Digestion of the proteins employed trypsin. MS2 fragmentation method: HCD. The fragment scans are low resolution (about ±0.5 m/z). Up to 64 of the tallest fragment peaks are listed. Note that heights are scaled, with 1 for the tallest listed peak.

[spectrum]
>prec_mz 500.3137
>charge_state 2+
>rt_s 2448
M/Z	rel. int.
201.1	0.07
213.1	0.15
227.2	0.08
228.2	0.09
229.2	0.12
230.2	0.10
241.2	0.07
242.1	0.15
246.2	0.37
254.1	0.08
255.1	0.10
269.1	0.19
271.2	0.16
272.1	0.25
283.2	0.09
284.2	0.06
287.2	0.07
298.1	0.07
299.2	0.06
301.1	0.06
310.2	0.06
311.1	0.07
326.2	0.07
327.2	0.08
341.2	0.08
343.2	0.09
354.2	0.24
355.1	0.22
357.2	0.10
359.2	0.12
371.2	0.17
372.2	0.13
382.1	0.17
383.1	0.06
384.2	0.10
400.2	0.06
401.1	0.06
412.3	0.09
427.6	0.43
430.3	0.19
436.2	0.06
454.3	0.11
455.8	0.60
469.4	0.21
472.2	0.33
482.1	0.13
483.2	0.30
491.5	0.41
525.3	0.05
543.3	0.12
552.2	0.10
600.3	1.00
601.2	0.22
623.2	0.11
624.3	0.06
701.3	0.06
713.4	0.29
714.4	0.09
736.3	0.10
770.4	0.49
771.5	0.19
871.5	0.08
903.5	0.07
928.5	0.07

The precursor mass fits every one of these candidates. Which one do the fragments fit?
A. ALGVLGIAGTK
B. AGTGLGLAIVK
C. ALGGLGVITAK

Candidate B.

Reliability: 0.99
Explained peaks: 246.2: y2; 269.1: b4-H2O; 272.1: y5++; 341.2: y3-H2O; 357.2: y7++; 359.2: y3; 382.1: b5-H2O; 400.2: b5; 412.3: y4-H2O; 430.3: y4; 436.2: y9++; 455.8: y10-H2O++; 491.5: precursor-H2O++; 525.3: y5-H2O; 543.3: y5; 552.2: b7-H2O; 600.3: y6; 601.2: y6 M+1; 623.2: b8-H2O; 713.4: y7; 714.4: y7 M+1; 736.3: b9-H2O; 770.4: y8; 771.5: y8 M+1; 871.5: y9; 928.5: y10